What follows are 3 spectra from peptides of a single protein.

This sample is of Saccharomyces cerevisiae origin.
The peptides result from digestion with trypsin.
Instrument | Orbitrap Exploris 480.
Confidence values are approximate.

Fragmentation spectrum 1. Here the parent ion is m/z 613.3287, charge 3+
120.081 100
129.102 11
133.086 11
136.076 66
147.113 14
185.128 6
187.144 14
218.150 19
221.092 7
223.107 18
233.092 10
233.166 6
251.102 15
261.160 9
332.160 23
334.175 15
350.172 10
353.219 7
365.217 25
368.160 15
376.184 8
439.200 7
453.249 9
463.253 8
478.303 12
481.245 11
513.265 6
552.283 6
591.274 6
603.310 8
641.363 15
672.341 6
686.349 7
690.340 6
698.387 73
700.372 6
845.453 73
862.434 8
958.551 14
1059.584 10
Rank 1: YSVIASSATLFGYLFAK, 0.99
Marked peaks:
120.08  F immonium
129.10  y1-H2O
136.08  Y immonium
147.11  y1
185.13  IA internal
218.15  y2
221.09  GY internal
223.11  a2
233.09  b2-H2O
233.17  LF-CO internal
251.10  b2
261.16  LF internal
332.16  b3-H2O
334.18  GYL internal
350.17  b3
365.22  y3
368.16  FGY internal
463.25  b4
478.30  y4
481.25  LFGY internal
603.31  b6-H2O
641.36  y5
690.34  b7-H2O
698.39  y6
845.45  y7
862.43  b9-H2O
958.55  y8
1059.58  y9

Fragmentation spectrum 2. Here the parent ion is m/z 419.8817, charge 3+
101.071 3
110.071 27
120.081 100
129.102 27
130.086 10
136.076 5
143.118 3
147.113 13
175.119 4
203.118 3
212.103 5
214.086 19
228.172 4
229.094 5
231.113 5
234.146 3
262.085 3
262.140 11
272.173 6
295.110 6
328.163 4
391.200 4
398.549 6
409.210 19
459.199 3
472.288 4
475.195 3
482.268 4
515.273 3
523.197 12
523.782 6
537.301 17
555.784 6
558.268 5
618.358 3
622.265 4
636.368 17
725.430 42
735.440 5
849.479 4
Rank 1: FM(+15.99)NNVVKFDK, 0.99
Marked peaks:
120.08  F immonium
129.10  y1-H2O
130.09  y1-NH3
147.11  y1
228.17  VK internal
229.09  NN internal
231.11  b2-CH4SO
262.09  M(+15.99)N internal
262.14  y2
295.11  b2
328.16  NNV internal
391.20  y3-H2O
398.55  prec-CH4SO³⁺
409.21  y3
459.20  b4-CH4SO
475.20  M(+15.99)NNV internal
482.27  y8²⁺
523.20  b4
523.78  y9-CH4SO²⁺
537.30  y4
555.78  y9²⁺
558.27  b5-CH4SO
618.36  y5-H2O
622.27  b5
636.37  y5
735.44  y6
849.48  y7

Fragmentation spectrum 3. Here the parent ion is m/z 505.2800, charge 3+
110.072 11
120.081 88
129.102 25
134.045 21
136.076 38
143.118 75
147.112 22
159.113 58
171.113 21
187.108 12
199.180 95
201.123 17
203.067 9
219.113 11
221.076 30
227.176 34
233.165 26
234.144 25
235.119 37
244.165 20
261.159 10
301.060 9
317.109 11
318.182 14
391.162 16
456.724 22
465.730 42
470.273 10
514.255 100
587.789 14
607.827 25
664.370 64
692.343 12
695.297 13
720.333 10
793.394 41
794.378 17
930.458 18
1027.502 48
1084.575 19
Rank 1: IILFPHTTEEVSK, 0.99
Marked peaks:
110.07  H immonium
120.08  F immonium
129.10  y1-H2O
147.11  y1
159.11  VS-CO internal
187.11  VS internal
199.18  a2
227.18  b2
233.17  LF-CO internal
234.14  y2
235.12  PH internal
261.16  LF internal
456.72  y8-H2O²⁺
465.73  y8²⁺
514.26  y9²⁺
587.79  y10²⁺
692.34  y6
695.30  PHTTEE internal
793.39  y7
930.46  y8
1027.50  y9

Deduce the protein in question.
D-lactate dehydrogenase [cytochrome] 1, mitochondrial (DLD1, P32891).

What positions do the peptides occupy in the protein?
YSVIASSATLFGYLFAK (46-62), IILFPHTTEEVSK (153-165), FMNNVVKFDK (206-215).

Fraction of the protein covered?
The covered part amounts to 40 of 587 residues (7%).